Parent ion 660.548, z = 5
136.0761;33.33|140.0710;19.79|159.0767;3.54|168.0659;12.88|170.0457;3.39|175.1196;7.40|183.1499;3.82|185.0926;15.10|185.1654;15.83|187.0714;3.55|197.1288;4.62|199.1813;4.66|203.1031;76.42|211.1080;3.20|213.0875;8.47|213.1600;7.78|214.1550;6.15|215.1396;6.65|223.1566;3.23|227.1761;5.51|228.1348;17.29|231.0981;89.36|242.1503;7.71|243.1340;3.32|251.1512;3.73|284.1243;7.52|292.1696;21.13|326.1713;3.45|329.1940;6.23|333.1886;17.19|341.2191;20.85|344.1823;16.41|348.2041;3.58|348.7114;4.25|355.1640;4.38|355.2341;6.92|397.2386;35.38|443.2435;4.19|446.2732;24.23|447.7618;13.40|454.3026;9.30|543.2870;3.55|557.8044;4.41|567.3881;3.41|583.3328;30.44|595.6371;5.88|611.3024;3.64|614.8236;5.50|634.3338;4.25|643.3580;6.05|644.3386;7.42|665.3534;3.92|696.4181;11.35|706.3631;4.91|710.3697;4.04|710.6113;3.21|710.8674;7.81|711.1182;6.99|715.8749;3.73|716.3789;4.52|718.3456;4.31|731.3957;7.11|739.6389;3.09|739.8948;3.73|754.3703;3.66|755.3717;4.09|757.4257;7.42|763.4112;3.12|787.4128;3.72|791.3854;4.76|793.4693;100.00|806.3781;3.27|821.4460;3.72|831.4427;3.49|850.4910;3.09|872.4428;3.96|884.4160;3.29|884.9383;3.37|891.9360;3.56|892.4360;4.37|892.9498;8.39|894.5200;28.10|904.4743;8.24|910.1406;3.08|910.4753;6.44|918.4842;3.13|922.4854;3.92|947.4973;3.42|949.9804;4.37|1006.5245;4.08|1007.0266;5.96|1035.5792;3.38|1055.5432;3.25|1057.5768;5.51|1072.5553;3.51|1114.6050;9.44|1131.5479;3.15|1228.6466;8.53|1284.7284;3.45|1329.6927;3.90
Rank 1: TEIVQLLLQHMAHPDAATTNGYTPLHISAR
Reliability: very high
Formula: C145H232N42O44S
Calculated monoisotopic mass: 3297.6928 Da
Matched intensity: 75%
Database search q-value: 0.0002
Protein match: Ankyrin-2 (ANK2, Q01484)
Species: Homo sapiens
Precursor neutral mass: 3297.704 Da
Order not shown by the fragments: T1-E2, V4-Q5, L7-Q9, H10-H13, P14-A17, S28-A29
Assignments: 136.0761 [Imm-Y] | 159.0767 [int. SA] | 175.1196 [y1] | 185.1654 [int. IV-CO] | 187.0714 [int. DA] | 199.1813 [int. LL-CO] | 203.1031 [a2] | 213.0875 [b2-H2O] | 213.1600 [int. IV] | 214.1550 [int. QL-CO] | 215.1396 [int. EI-CO] | 223.1566 [int. LH-CO] | 227.1761 [int. LL] | 228.1348 [int. VQ] | 231.0981 [b2] | 242.1503 [int. QL] | 243.1340 [int. EI] | 251.1512 [int. LH] | 284.1243 [int. PDA] | 292.1696 [y5 2+] | 326.1713 [b3-H2O] | 333.1886 [y3] | 341.2191 [int. IVQ] | 344.1823 [b3] | 348.2041 [int. PLH] | 348.7114 [y6 2+] | 355.1640 [int. PDAA] | 355.2341 [int. QLL] | 397.2386 [y7 2+] | 446.2732 [y4] | 447.7618 [y8 2+] | 454.3026 [int. IVQL] | 557.8044 [y10 2+] | 583.3328 [y5] | 595.6371 [y17 3+] | 614.8236 [y11 2+] | 665.3534 [y12 2+] | 696.4181 [y6] | 715.8749 [y13 2+] | 716.3789 [y13 2+ isotope] | 754.3703 [y21 3+] | 793.4693 [y7] | 872.4428 [y24 3+] | 892.9498 [y17 2+] | 894.5200 [y8] | 910.1406 [y25 3+] | 910.4753 [y25 3+ isotope] | 1057.5768 [y9] | 1114.6050 [y10] | 1228.6466 [y11] | 1329.6927 [y12]

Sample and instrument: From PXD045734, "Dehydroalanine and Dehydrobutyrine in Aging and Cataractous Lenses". Source species: Homo sapiens. Sample details: material: lens fiber cells; extract: urea-insoluble fraction. Enzyme: trypsin. For these measurements the instrument was Q Exactive and fragmentation was done by HCD.